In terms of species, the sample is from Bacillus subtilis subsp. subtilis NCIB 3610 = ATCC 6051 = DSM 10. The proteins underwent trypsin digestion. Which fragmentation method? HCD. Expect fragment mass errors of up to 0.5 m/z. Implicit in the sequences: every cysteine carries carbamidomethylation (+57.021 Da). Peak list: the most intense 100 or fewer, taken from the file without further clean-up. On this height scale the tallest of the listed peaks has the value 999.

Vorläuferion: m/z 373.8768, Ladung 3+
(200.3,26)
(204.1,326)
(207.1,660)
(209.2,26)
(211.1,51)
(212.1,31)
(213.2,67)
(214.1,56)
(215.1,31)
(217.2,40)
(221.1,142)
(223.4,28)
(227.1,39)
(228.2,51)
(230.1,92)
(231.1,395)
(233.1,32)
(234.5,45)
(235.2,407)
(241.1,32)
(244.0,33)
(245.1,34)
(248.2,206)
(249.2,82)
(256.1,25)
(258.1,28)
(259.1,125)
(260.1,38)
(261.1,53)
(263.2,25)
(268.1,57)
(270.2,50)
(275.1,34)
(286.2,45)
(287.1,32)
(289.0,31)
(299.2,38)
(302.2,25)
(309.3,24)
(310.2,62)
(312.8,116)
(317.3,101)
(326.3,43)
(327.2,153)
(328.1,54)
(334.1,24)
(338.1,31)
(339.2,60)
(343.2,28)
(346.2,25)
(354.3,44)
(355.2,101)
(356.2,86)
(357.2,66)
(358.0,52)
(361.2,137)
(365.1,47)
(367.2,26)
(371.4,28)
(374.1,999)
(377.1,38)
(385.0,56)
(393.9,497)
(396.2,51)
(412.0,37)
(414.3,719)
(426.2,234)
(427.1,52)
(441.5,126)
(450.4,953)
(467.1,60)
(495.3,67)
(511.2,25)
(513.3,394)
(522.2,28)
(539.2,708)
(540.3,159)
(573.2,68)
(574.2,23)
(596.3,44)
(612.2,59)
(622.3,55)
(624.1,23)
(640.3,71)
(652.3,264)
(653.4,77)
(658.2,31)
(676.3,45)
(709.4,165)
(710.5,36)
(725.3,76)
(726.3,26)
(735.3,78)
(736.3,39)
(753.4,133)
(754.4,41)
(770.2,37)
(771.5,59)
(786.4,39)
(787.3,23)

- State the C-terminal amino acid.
  Lysine, written K.

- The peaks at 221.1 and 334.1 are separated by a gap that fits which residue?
  Subtraction gives 113.0, which matches the residue mass of leucine or isoleucine (L/I) (113.1).

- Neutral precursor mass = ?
  1118.609 Da, obtained as 3 × (m/z − 1.00728).

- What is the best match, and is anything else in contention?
  GYLGRPDLTK
Reliability: 0.99

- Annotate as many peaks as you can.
  y2 (248.2), y3 (361.2), y7²⁺ (393.9), y8²⁺ (450.4), y9³⁺ (355.2), b2 (221.1), b3 (334.1), y2-H2O (230.1), y8-H2O²⁺ (441.5)

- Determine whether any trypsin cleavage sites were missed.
  None.

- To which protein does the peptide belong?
  Plipastatin synthase subunit C (ppsC, P39847), residues 1852 to 1861.